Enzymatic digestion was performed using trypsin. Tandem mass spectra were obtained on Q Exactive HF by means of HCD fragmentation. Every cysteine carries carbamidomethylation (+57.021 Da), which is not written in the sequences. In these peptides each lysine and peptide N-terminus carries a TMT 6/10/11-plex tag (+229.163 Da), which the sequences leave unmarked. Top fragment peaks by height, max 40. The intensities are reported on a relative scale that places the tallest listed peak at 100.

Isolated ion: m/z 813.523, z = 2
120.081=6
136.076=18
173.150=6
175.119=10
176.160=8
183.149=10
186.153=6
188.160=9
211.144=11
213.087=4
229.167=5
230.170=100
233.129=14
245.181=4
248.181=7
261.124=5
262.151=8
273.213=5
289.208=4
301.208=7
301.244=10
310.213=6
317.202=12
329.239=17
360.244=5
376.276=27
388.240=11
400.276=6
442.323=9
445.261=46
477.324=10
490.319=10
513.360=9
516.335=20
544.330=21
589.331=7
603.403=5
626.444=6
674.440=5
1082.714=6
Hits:
- SAGVPIVVAINK - firm, 99%
Mods: only the fixed ones; Bonds covered: 8 of 11; Measured neutral mass: 1625.031 Da
Fragment assignments: tag ion at 230.170 | a1 at 289.208 | int(VPI) at 310.213 | b1 at 317.202 | a2 at 360.244 | y1 at 376.276 | b2 at 388.240 | b3 at 445.261 | y2 at 490.319 | a4 at 516.335 | b4 at 544.330 | y3 at 603.403 | y4 at 674.440 | y8 at 1082.714